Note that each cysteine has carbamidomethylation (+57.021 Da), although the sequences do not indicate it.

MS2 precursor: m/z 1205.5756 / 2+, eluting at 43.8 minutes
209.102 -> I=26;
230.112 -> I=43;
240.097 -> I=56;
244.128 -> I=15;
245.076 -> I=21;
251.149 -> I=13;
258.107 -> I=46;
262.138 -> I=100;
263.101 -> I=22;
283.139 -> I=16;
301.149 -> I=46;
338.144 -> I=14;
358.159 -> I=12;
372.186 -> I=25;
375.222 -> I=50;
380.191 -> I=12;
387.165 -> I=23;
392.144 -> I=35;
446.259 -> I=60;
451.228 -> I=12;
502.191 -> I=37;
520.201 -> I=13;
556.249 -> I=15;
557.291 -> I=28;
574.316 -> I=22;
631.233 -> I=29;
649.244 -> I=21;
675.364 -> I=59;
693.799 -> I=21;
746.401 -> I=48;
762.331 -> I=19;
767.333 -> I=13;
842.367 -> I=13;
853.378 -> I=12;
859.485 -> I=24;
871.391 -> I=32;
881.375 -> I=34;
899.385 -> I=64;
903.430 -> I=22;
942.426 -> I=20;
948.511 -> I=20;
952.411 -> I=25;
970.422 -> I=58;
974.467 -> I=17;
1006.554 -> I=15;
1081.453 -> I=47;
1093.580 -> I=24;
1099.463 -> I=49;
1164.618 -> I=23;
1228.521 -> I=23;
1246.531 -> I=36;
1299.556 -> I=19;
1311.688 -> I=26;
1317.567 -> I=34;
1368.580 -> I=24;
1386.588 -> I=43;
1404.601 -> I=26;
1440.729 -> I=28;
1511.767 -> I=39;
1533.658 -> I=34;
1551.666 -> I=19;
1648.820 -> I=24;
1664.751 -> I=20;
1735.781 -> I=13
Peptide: EQFDELHAEFASFLATQAIDK - almost certain, 99%
Mods: none; Elemental formula: C109H160N26O36; Calculated mass: 2409.1489 Da; Error: -5.1 ppm; Explained intensity: 93%; Backbone bonds with an ion: 17 of 20; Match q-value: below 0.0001; Protein match: Histidyl-tRNA synthetase (Fjoh_3479, A5FE74); Protein positions: 9-29; Precursor neutral mass: 2409.137 Da; Residues whose order the peaks leave open: E1-Q2, F3-D4, D20-K21
Fragment assignments: 209.102 HA internal | 230.112 a(2) | 240.097 b(2)-18 | 244.128 y(2)-18 | 245.076 DE internal | 251.149 LH internal | 258.107 b(2) | 262.138 y(2) | 263.101 FD internal | 283.139 ATQ-18 internal | 301.149 ATQ internal | 338.144 HAE internal | 358.159 DEL internal | 372.186 ATQA internal | 375.222 y(3) | 380.191 ELH internal | 387.165 b(3)-18 | 392.144 FDE internal | 446.259 y(4) | 451.228 ELHA internal | 502.191 b(4)-18 | 520.201 b(4) | 557.291 y(5)-17 | 574.316 y(5) | 631.233 b(5)-18 | 649.244 b(5) | 675.364 y(6) | 693.799 b(12)-18^2 | 746.401 y(7) | 762.331 b(6) | 767.333 b(13)-18^2 | 859.485 y(8) | 871.391 a(7) | 881.375 b(7)-18 | 899.385 b(7) | 942.426 a(8) | 952.411 b(8)-18 | 970.422 b(8) | 1006.554 y(9) | 1081.453 b(9)-18 | 1093.580 y(10) | 1099.463 b(9) | 1164.618 y(11) | 1228.521 b(10)-18 | 1246.531 b(10) | 1299.556 b(11)-18 | 1311.688 y(12) | 1317.567 b(11) | 1386.588 b(12)-18 | 1404.601 b(12) | 1440.729 y(13) | 1511.767 y(14) | 1533.658 b(13)-18 | 1551.666 b(13) | 1648.820 y(15) | 1664.751 b(14) | 1735.781 b(15)

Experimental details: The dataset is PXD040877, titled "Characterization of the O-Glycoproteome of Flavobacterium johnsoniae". The origin of the sample is Flavobacterium johnsoniae UW101. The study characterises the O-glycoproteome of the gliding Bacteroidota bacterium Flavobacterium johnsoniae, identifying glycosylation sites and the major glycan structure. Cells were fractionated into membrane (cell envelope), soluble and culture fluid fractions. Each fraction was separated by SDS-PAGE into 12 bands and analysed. The peptides result from digestion with trypsin. Source instrument: Orbitrap Fusion Lumos.